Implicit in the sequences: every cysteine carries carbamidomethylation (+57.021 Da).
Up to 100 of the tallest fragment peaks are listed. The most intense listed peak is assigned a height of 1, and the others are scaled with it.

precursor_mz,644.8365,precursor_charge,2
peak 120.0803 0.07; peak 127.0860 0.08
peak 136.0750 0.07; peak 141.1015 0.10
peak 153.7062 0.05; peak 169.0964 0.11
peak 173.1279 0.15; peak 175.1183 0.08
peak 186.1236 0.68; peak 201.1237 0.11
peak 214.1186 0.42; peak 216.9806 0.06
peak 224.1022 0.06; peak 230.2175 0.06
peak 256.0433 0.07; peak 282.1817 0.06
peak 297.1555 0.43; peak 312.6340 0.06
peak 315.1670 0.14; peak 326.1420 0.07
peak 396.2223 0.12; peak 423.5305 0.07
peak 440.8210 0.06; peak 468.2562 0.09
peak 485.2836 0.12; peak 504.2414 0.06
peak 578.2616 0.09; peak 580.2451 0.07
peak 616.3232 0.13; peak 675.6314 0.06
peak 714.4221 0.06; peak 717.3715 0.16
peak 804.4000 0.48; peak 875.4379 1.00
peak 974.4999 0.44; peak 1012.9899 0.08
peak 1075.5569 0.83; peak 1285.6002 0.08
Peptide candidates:
- NVTVASTMGPGVR, high, 99%
Molecular formula: C53H93N17O18S
Calculated monoisotopic mass: 1287.6605 Da
Precursor mass error: -1.6 ppm
Explained intensity: 78%
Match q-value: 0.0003
Peak assignments:
- 875.4379: y9
- 1075.5569: y11
- 186.1236: a2
- 804.4000: b8
- 974.4999: y10
- 297.1555: b3-18
- 214.1186: b2
- 717.3715: y7
- 173.1279: int VT-28
- 315.1670: b3
- 616.3232: y6
- 485.2836: y5
- 396.2223: b4-18
- 201.1237: int VT
- 468.2562: y5-17
- 175.1183: y1

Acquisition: Proteins were cut into peptides with trypsin. Note that the data were acquired on Q Exactive HF with HCD fragmentation.